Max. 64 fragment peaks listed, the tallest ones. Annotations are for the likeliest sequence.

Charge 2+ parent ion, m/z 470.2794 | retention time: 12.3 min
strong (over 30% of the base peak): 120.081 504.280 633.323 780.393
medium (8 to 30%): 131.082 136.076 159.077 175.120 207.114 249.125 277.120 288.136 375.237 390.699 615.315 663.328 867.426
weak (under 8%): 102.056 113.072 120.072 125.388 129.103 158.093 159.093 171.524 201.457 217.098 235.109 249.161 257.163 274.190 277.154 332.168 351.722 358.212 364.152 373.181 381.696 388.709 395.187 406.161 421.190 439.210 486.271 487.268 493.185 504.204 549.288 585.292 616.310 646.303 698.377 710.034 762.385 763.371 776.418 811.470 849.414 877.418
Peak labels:
175.120: y1 +R
585.292: y4 +SHW
698.377: y5 +L
811.470: y6 +L
158.093: y1-NH3
159.093: imm. W
Best hit: KLLSHWR (0.90)
Formula: C44H70N14O9
Monoisotopic mass: 938.5450 Da
Precursor error: -0.8 ppm
Matched intensity: 5%
Bonds covered: 4 of 6
Source protein: Type III pantothenate kinase (coaX, A0A8S0WLA8)
Neutral mass: 938.544 Da
Probably mixed in: ASFEETVR/2 at m/z 469.74, with b2 159.077, y2 274.190, y3 375.237, y4 504.280, y5 633.323, y6 780.393, y7 867.426

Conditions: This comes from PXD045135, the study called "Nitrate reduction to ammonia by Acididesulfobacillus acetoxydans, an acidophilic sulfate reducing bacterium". Species of origin: Acididesulfobacillus acetoxydans. Experimental condition: strain: DSM 29876; material: cells; medium: anoxic basal medium with glycerol and yeast extract; time: mid-exponential phase; treatment: nitrate as electron acceptor (20 mM nitrate). The digest was prepared with trypsin. MS/MS on Orbitrap Exploris 480, fragmentation by HCD.